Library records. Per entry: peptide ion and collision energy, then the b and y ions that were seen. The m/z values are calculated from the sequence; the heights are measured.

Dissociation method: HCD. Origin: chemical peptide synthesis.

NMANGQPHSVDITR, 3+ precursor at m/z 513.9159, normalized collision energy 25
175.119 1 y1
246.091 17 b2
276.167 1 y2
317.128 5 b3
389.251 4 y3
414.222 1 y7²⁺
431.171 1 b4
462.749 20 y8²⁺
504.278 2 y4
526.778 1 y9²⁺
555.289 10 y10²⁺
603.346 1 y5
612.310 31 y11²⁺
647.829 100 y12²⁺
690.378 5 y6
713.349 5 y13²⁺
827.437 1 y7
924.490 21 y8
1109.570 1 y10

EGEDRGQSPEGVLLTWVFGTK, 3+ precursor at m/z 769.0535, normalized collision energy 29
147.113 26 y1
187.071 9 b2
248.160 7 y2
305.182 15 y3
452.250 31 y4
543.228 16 b10²⁺
551.319 23 y5
571.739 43 b11²⁺
621.273 53 b12²⁺
677.815 25 b13²⁺
723.903 17 y13²⁺
737.398 57 y6
767.419 9 y14²⁺
772.322 9 b7
784.881 7 b15²⁺
838.446 100 y7
859.354 26 b8
859.959 20 y16²⁺
951.530 73 y8
1064.614 47 y9
1142.471 17 b11
1220.704 11 y11

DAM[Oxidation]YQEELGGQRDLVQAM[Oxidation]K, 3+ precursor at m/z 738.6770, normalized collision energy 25
147.113 2 y1
187.071 7 b2
294.148 2 y2
334.107 36 b3
365.185 2 y3
488.766 1 y8²⁺
493.244 3 y4
497.170 5 b4
552.795 1 y9²⁺
581.306 6 y10²⁺
592.312 1 y5
609.817 20 y11²⁺
625.229 3 b5
666.359 15 y12²⁺
705.396 2 y6
730.880 21 y13²⁺
754.271 3 b6
795.401 50 y14²⁺
820.423 1 y7
859.431 55 y15²⁺
883.314 2 b7
940.962 100 y16²⁺
996.398 1 b8
1014.480 14 y17²⁺
1218.626 1 y11

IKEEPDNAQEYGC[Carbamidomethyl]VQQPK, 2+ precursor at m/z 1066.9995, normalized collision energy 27
147.113 4 y1
242.186 21 b2
244.166 100 y2
371.229 22 b3
372.224 21 y3
500.271 67 b4
500.283 67 y4
599.351 11 y5
712.351 33 b6
759.382 10 y6
767.828 3 b13²⁺
816.403 39 y7
817.362 47 b14²⁺
817.367 47 y14²⁺
826.394 13 b7
881.391 6 b15²⁺
881.889 17 y15²⁺
897.431 15 b8
945.420 19 b16²⁺
946.410 18 y16²⁺
979.467 34 y8
1010.457 25 y17²⁺
1025.490 13 b9
1108.509 28 y9
1154.532 16 b10
1236.568 22 y10
1307.605 17 y11
1317.596 12 b11
1374.617 4 b12
1421.648 27 y12
1534.648 4 b13
1536.675 6 y13
1633.716 82 b14
1633.728 82 y14
1761.775 11 b15
1762.770 21 y15
1889.833 22 b16
1891.813 18 y16